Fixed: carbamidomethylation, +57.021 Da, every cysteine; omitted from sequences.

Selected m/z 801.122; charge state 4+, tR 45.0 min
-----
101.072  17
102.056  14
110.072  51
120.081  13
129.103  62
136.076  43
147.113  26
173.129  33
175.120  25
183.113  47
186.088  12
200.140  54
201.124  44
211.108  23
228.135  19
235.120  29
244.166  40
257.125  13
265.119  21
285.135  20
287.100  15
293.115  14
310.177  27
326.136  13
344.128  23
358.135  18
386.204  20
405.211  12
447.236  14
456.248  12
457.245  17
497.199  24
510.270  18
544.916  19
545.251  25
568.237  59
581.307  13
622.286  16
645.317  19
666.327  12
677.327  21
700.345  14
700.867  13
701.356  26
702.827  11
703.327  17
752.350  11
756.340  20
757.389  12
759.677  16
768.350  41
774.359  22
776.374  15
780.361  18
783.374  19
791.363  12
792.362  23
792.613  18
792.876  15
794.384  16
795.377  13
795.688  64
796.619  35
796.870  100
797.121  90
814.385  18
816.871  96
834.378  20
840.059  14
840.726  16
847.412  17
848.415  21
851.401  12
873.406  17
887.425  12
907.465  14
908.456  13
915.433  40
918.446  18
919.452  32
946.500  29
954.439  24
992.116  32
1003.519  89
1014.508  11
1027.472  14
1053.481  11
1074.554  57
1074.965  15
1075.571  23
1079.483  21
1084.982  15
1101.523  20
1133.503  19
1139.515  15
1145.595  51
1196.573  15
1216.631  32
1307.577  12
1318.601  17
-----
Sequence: QVN(deam)GNAVQLKEEEEPMDTSSVTHTEHYK
Estimated probability: 0.90
Other contenders: QVNGN(deam)AVQLKEEEEPMDTSSVTHTEHYK 0.05
These differ only in where the modification sits.
Chemical formula: C134H209N37O52S
From protein: Heterogeneous nuclear ribonucleoprotein R (HNRNPR, O43390)
Protein positions: 4-31
Protein's organism: Homo sapiens
Measured neutral mass: 3200.459 Da
Order not shown by the fragments: Q1-V2, N3-V7, Q8-L9, T18-S19, T24-E25
Identified fragments (top candidate):
101.072,a1
102.056,immonium E
110.072,immonium H
129.103,y1-H2O
136.076,immonium Y
147.113,y1
200.140,a2
211.108,b2-NH3
228.135,b2
287.100,int(N(deam)GN)
310.177,y2
326.136,b3-NH3
344.128,int(PMD)
358.135,int(N(deam)GNA)
447.236,y3
497.199,b5-NH3
544.916,y14+++
545.251,y14+++ iso1
568.237,b6-NH3
645.317,y11++
666.327,b7-H2O
677.327,y5
702.827,y12++
703.327,y12++ iso1
759.677,y19+++
768.350,y13++
776.374,b14-H2O++
794.384,b8-H2O
795.377,b8-NH3
796.619,precursor-H2O++++
796.870,precursor-NH3++++
797.121,precursor-NH3++++ iso1
814.385,y6
816.871,y14++
840.059,y21+++
907.465,b9-H2O
908.456,b9-NH3
915.433,y7
992.116,y26+++
1014.508,y8
1074.965,y18++
1101.523,y9
Likely co-fragmented peptide: TVGQAAAGGSGNLLTER (2+, m/z 801.42): y1 175.120, b2 201.124, b4 386.204, y3 405.211, b5 457.245, y9 946.500, y10 1003.519, y11 1074.554, y12 1145.595, y13 1216.631

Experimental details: Taxon: Homo sapiens. Sample conditions: material: bladder tissue; method: LC-MS/MS, Q Exactive HF. Note that fragmentation was by HCD.